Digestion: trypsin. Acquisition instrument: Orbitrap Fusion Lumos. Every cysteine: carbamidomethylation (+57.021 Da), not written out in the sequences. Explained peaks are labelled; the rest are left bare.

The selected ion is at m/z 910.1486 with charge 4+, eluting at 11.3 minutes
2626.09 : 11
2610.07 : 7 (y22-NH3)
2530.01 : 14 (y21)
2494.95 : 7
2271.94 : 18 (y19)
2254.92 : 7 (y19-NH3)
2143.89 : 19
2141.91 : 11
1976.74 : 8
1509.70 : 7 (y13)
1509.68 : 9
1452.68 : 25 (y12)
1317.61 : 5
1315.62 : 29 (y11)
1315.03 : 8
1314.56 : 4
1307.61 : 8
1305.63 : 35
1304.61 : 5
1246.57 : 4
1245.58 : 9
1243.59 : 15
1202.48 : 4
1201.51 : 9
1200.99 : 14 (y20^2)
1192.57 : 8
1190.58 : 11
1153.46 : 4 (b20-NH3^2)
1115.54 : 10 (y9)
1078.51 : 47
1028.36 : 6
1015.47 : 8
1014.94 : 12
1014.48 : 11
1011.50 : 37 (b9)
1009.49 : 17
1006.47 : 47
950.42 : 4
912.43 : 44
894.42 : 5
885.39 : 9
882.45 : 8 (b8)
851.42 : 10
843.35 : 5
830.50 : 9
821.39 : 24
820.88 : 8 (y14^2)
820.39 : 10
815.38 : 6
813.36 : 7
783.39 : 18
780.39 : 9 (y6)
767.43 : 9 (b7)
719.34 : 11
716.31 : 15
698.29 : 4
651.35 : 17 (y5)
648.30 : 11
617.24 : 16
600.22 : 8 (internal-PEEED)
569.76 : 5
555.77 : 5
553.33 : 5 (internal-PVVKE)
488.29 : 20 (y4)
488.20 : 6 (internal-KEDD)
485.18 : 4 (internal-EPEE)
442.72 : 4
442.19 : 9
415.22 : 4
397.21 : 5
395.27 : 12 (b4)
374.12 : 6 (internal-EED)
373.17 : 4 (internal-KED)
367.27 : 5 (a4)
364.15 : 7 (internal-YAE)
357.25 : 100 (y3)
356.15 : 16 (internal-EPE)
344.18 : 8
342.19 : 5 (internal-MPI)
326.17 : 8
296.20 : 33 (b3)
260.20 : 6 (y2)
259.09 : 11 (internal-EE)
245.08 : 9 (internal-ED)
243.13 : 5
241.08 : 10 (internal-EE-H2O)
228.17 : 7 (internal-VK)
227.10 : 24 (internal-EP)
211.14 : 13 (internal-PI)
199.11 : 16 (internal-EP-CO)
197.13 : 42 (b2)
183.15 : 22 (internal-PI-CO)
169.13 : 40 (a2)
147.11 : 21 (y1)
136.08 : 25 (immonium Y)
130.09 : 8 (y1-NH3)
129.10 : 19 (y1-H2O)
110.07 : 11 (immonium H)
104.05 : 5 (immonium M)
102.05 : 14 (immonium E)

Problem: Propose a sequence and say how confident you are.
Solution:
  VPVVKEDDEPEEEDEEEMGHAETYAEYMPIK - 0.99

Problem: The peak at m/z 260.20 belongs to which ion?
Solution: The ion observed at m/z 260.20 is y2. It represents the last 2 residues (IK), charge 1+.

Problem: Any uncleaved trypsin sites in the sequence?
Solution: The number of missed sites is 1: after K5.

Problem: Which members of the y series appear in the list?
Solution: y1, y2, y3, y4, y5, y6, y9, y11, y12, y13, y14, y19, y20 and y21.